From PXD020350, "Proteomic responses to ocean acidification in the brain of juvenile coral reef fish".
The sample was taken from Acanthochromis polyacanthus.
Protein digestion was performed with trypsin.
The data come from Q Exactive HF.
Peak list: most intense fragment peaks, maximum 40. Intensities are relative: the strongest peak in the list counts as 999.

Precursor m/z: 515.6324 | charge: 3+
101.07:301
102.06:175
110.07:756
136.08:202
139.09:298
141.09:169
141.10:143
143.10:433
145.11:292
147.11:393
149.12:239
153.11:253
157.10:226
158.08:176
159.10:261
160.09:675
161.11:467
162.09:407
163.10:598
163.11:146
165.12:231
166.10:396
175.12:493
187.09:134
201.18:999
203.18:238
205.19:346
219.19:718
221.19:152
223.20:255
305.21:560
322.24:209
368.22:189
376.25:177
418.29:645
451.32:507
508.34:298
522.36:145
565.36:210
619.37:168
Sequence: [iTRAQ8plex]-LFQSEQGK[iTRAQ8plex] (90%)
Modifications: an iTRAQ 8-plex tag on the N-terminus and an iTRAQ 8-plex tag on K8 | Formula: C55[13C]14H113N17[15N]2O20 | Theoretical neutral mass: 1543.8820 Da | Share of listed intensity explained: 17% | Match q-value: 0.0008 | Species: Acanthochromis polyacanthus | Precursor neutral mass: 1543.875 Da | Order not fixed by the main ion series: Q3-Q6
Marked peaks:
* 101.07 = Imm-Q
* 102.06 = Imm-E
* 418.29 = b1
* 451.32 = y1
* 508.34 = y2
* 565.36 = b2
* 619.37 = y3-NH3